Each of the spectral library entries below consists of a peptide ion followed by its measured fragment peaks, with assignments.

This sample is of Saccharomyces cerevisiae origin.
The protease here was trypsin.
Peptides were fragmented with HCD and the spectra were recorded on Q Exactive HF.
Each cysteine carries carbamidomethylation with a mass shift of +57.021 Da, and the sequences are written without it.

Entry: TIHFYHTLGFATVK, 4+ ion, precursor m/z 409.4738
m/z 120.0811: 1.00 = F immonium
m/z 122.0605: 0.11
m/z 123.0444: 0.05
m/z 125.0714: 0.04
m/z 129.1025: 0.26 = y1-H2O
m/z 130.0865: 0.33 = y1-NH3
m/z 135.0445: 0.04
m/z 136.0759: 0.17 = Y immonium
m/z 146.0634: 0.05
m/z 147.0447: 0.05
m/z 147.1130: 0.39 = y1
m/z 153.0662: 0.04
m/z 170.0925: 0.06
m/z 173.0923: 0.10 = internal-AT
m/z 173.1288: 0.26
m/z 175.1196: 0.07
m/z 179.0814: 0.05
m/z 183.1130: 0.05
m/z 187.1443: 0.48 = a2
m/z 196.1086: 0.05
m/z 198.0886: 0.09
m/z 198.1245: 0.16
m/z 201.1239: 0.06 = y4-NH3(2+)
m/z 213.0913: 0.36
m/z 215.1393: 0.06 = b2
m/z 217.0983: 0.06
m/z 225.0915: 0.11
m/z 226.1549: 0.07
m/z 241.0860: 0.09
m/z 246.1816: 0.15 = y2
m/z 257.1406: 0.05 = internal-HF-CO
m/z 260.1404: 0.09
m/z 270.1120: 0.09
m/z 279.1358: 0.09
m/z 285.1348: 0.09 = internal-HF
m/z 293.1324: 0.07
m/z 301.1289: 0.07 = internal-YH
m/z 310.1077: 0.04
m/z 320.6529: 0.07
m/z 334.1891: 0.04 = b3-H2O
m/z 334.6496: 0.06
m/z 343.6557: 0.07
m/z 347.1295: 0.10
m/z 347.2285: 0.12 = y3
m/z 352.1993: 0.11 = b3
m/z 361.1079: 0.06
m/z 364.1392: 0.05
m/z 365.1410: 0.17
m/z 366.1360: 0.08
m/z 377.1961: 0.10
m/z 386.2010: 0.11
m/z 392.1315: 0.27
m/z 393.1413: 0.05
m/z 400.1983: 0.11 = b6(2+)
m/z 400.2567: 0.06 = y4-H2O
m/z 416.2983: 0.04
m/z 418.2667: 0.07 = y4
m/z 428.7082: 0.13
m/z 430.1881: 0.09
m/z 441.7165: 0.05 = b7-H2O(2+)
m/z 448.1989: 0.09 = internal-HFY
m/z 450.7218: 0.05 = b7(2+)
m/z 499.2668: 0.04 = b4
m/z 662.3312: 0.04 = b5
Confidence: 99%

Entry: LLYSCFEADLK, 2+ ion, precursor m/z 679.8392
m/z 102.0555: 0.09 = E immonium
m/z 105.0664: 0.05
m/z 107.0499: 0.11
m/z 110.0717: 0.07
m/z 112.0871: 0.05
m/z 115.0870: 0.06
m/z 119.0493: 0.06
m/z 120.0812: 0.33 = F immonium
m/z 129.1025: 0.26 = y1-H2O
m/z 130.0867: 0.10 = y1-NH3
m/z 133.0432: 0.13 = C(cam) immonium
m/z 136.0759: 1.00 = Y immonium
m/z 137.0606: 0.05
m/z 143.1184: 0.05
m/z 147.1131: 0.24 = y1
m/z 158.0925: 0.13
m/z 173.1283: 0.05
m/z 175.1192: 0.31
m/z 183.1124: 0.06
m/z 199.1808: 0.72 = a2
m/z 201.1234: 0.12 = internal-DL-CO
m/z 211.1445: 0.06
m/z 213.0908: 0.09
m/z 219.9311: 0.14
m/z 223.1079: 0.09 = internal-YS-CO
m/z 225.0931: 0.05
m/z 226.1193: 0.06
m/z 227.1755: 0.27 = b2
m/z 229.1180: 0.16 = internal-DL
m/z 246.1566: 0.06
m/z 248.0703: 0.12 = internal-SC
m/z 249.1243: 0.05 = internal-FE-CO
m/z 249.1607: 0.11
m/z 251.1023: 0.06 = internal-YS
m/z 256.1662: 0.09
m/z 260.1971: 0.25 = y2
m/z 277.1195: 0.12 = internal-FE
m/z 280.1113: 0.09 = internal-CF-CO
m/z 304.1302: 0.07
m/z 305.1620: 0.14
m/z 308.1053: 0.09 = internal-CF
m/z 316.1116: 0.05
m/z 319.1339: 0.06
m/z 322.1873: 0.42
m/z 333.1125: 0.11
m/z 347.1310: 0.07
m/z 358.1620: 0.10
m/z 375.2245: 0.10 = y3
m/z 393.1219: 0.10 = internal-YSC-H2O
m/z 411.1327: 0.05 = internal-YSC
m/z 416.1942: 0.05
m/z 437.1506: 0.10 = internal-CFE
m/z 446.2619: 0.12 = y4
m/z 451.2306: 0.39
m/z 463.1840: 0.08 = internal-FEAD
m/z 524.1734: 0.05
m/z 575.3040: 0.09 = y5
m/z 623.2143: 0.05
m/z 662.3301: 0.05
m/z 710.2413: 0.05
m/z 722.3754: 0.07 = y6
m/z 882.4075: 0.07 = y7
m/z 969.4355: 0.11 = y8
m/z 1132.5018: 0.06 = y9
Confidence: 99%

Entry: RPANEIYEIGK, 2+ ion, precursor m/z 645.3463
m/z 101.0712: 0.06
m/z 101.1075: 0.06 = K immonium
m/z 102.0552: 0.22 = E immonium
m/z 107.0493: 0.14
m/z 110.0715: 0.21
m/z 112.0869: 0.07 = R-NH3 immonium
m/z 115.0867: 0.07
m/z 120.0807: 0.12
m/z 122.0601: 0.05
m/z 129.1021: 1.00 = y1-H2O
m/z 130.0861: 0.38 = y1-NH3
m/z 136.0754: 0.64 = Y immonium
m/z 141.1019: 0.15 = internal-PA-CO
m/z 143.1175: 0.06 = internal-IG-CO
m/z 147.1125: 0.43 = y1
m/z 157.1084: 0.05
m/z 157.1334: 0.05
m/z 158.0921: 0.06
m/z 169.0968: 0.19 = internal-PA
m/z 169.1332: 0.07
m/z 171.1125: 0.06 = internal-IG
m/z 173.1283: 0.11
m/z 175.1186: 0.23
m/z 185.1284: 0.05
m/z 186.1232: 0.23 = y2-H2O
m/z 187.1071: 0.09 = y2-NH3
m/z 197.1278: 0.06
m/z 200.1385: 0.06
m/z 201.1230: 0.07
m/z 204.1340: 0.70 = y2
m/z 213.0904: 0.14
m/z 221.1280: 0.07
m/z 226.1184: 0.15
m/z 240.1339: 0.08
m/z 254.1158: 0.04
m/z 285.1548: 0.07
m/z 286.1039: 0.04
m/z 293.1138: 0.09 = internal-YE
m/z 317.2171: 0.18 = y3
m/z 373.1071: 0.05
m/z 413.1041: 0.04
m/z 427.1172: 0.04
m/z 477.1319: 0.09
m/z 531.1412: 0.04
m/z 540.2885: 0.06 = a5
m/z 551.2565: 0.06 = b5-NH3
m/z 568.2834: 0.38 = b5
m/z 653.3705: 0.06 = a6
m/z 681.3659: 0.33 = b6
m/z 798.3975: 0.06
m/z 801.3945: 0.05
m/z 816.4396: 0.15 = a7
m/z 844.4333: 0.22 = b7
m/z 869.4318: 0.05
m/z 898.4398: 0.05
m/z 928.4477: 0.08
m/z 945.4782: 0.43 = a8
m/z 956.4458: 0.08 = b8-NH3
m/z 973.4717: 0.65 = b8
m/z 995.4944: 0.06
m/z 1058.5647: 0.11 = a9
m/z 1086.5485: 0.05 = b9
m/z 1115.5773: 0.04 = y10-H2O
m/z 1143.5671: 0.06 = b10
Confidence: 99%

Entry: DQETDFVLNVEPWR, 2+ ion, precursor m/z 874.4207
m/z 129.0653: 0.04
m/z 133.0603: 0.22
m/z 137.0593: 0.06
m/z 151.0381: 0.04
m/z 158.0920: 0.04 = y1-NH3
m/z 159.0913: 0.05 = W immonium
m/z 167.0689: 0.03
m/z 175.1183: 0.20 = y1
m/z 209.0550: 0.04
m/z 211.0748: 0.06
m/z 213.0899: 0.34
m/z 215.1379: 0.03
m/z 216.0975: 0.03 = a2
m/z 217.0824: 0.03 = internal-TD
m/z 225.0900: 1.00
m/z 227.0665: 0.10 = b2-NH3
m/z 227.1034: 0.04 = internal-EP
m/z 228.1333: 0.06 = internal-LN
m/z 237.0906: 0.04
m/z 241.0812: 0.04
m/z 244.0919: 0.32 = b2
m/z 263.1006: 0.04 = internal-DF
m/z 284.1360: 0.03 = internal-PW
m/z 296.0860: 0.03
m/z 310.1020: 0.04
m/z 319.1311: 0.67
m/z 327.2000: 0.03 = internal-VLN
m/z 328.1138: 0.06
m/z 331.1317: 0.16
m/z 333.1098: 0.15
m/z 342.1286: 0.04
m/z 344.1699: 0.05 = y2-NH3
m/z 356.1078: 0.06 = b3-NH3
m/z 360.1915: 0.03
m/z 364.1484: 0.05 = internal-TDF
m/z 373.1326: 0.07 = b3
m/z 393.1360: 0.03
m/z 411.1508: 0.05
m/z 425.1728: 0.14
m/z 439.1461: 0.06
m/z 441.2228: 0.17 = y3-NH3
m/z 456.1663: 0.03 = b4-H2O
m/z 457.1549: 0.03 = b4-NH3
m/z 458.2490: 0.41 = y3
m/z 475.1788: 0.04
m/z 529.1663: 0.07
m/z 549.1695: 0.05
m/z 554.1667: 0.04
m/z 569.2829: 0.04 = y4-H2O
m/z 587.2961: 0.14 = y4
m/z 686.3583: 0.08 = y5
m/z 751.2770: 0.03
m/z 783.3717: 0.03 = y6-NH3
m/z 800.4033: 0.18 = y6
m/z 913.4863: 0.29 = y7
m/z 1012.5515: 0.12 = y8
m/z 1159.6198: 0.14 = y9
m/z 1161.6208: 0.04
m/z 1274.6407: 0.07 = y10
m/z 1275.6332: 0.07 = y10 isotope
m/z 1375.6908: 0.11 = y11
m/z 1376.6770: 0.06
m/z 1504.7266: 0.04 = y12
m/z 1505.7294: 0.05 = y12 isotope
Confidence: 99%

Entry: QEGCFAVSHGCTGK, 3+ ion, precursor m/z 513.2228
m/z 107.0496: 0.09
m/z 110.0717: 0.95 = H immonium
m/z 119.0492: 0.09
m/z 120.0812: 0.83 = F immonium
m/z 122.0603: 0.09
m/z 129.0661: 0.17
m/z 129.1025: 0.89 = y1-H2O
m/z 130.0866: 0.37 = y1-NH3
m/z 133.0431: 0.21 = C(cam) immonium
m/z 136.0759: 0.82
m/z 141.1018: 0.11
m/z 143.1178: 0.18 = internal-AV-CO
m/z 147.1129: 0.31 = y1
m/z 158.0940: 0.09
m/z 159.0768: 0.08 = internal-TG
m/z 159.0918: 0.11
m/z 167.0813: 0.15
m/z 171.1131: 0.15 = internal-AV
m/z 175.1193: 0.29
m/z 186.1241: 0.27 = y2-H2O
m/z 191.1181: 0.14 = internal-FA-CO
m/z 195.0763: 0.17
m/z 197.1288: 0.10
m/z 201.0331: 0.09
m/z 204.1346: 0.23 = y2
m/z 207.1127: 0.11
m/z 212.1026: 0.18
m/z 213.0870: 0.17
m/z 215.1394: 0.16
m/z 218.0601: 0.26 = internal-GC
m/z 219.1132: 0.17 = internal-FA
m/z 219.5196: 0.43
m/z 225.0986: 0.25 = internal-SH
m/z 230.1120: 0.12 = a2
m/z 231.1245: 0.15
m/z 240.0983: 0.13 = b2-H2O
m/z 241.0816: 0.22 = b2-NH3
m/z 243.0471: 0.09
m/z 244.1653: 0.09
m/z 251.1527: 0.12
m/z 271.0428: 0.15
m/z 274.1192: 0.08
m/z 297.1188: 0.10 = b3-H2O
m/z 305.1826: 0.15 = y3
m/z 315.1281: 0.13 = b3
m/z 330.1497: 0.15 = y6(2+)
m/z 367.1268: 0.08
m/z 373.6655: 0.13 = y7(2+)
m/z 392.1162: 1.00
m/z 457.1471: 0.14 = b4-H2O
m/z 458.7163: 0.08 = y9(2+)
m/z 465.2120: 0.08 = y4
m/z 522.2356: 0.46 = y5
m/z 576.2226: 0.11
m/z 596.3315: 0.11
m/z 604.2162: 0.15 = b5-H2O
m/z 613.3396: 0.11
m/z 659.2939: 0.21 = y6
m/z 675.2543: 0.15 = b6-H2O
m/z 746.3250: 0.39 = y7
m/z 768.4094: 0.09
m/z 811.4367: 0.10
m/z 845.3984: 0.14 = y8
m/z 916.4357: 0.11 = y9
Confidence: 99%